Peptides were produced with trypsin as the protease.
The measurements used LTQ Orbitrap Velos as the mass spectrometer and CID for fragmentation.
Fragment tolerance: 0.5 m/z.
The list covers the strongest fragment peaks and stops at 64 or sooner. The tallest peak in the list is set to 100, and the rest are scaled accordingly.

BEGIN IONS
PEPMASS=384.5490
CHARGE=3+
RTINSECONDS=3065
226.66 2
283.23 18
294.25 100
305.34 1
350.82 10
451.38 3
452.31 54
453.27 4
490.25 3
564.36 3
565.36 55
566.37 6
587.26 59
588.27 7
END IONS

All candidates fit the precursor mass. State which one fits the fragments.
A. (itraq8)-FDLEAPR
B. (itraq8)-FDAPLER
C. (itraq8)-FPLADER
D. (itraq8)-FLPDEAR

D, that is, (itraq8)-FLPDEAR. Matched ions (b and y): 2 for A, 2 for B, 3 for C and 6 for D.

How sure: very high
Identified fragments:
- 490.25: y4
- 587.26: y5
- 294.25: y5^2
- 350.82: y6^2
- 452.31: b1
- 565.36: b2
- 283.23: b2^2
- 453.27: b1 isotope
- 566.37: b2 isotope
- 588.27: y5 isotope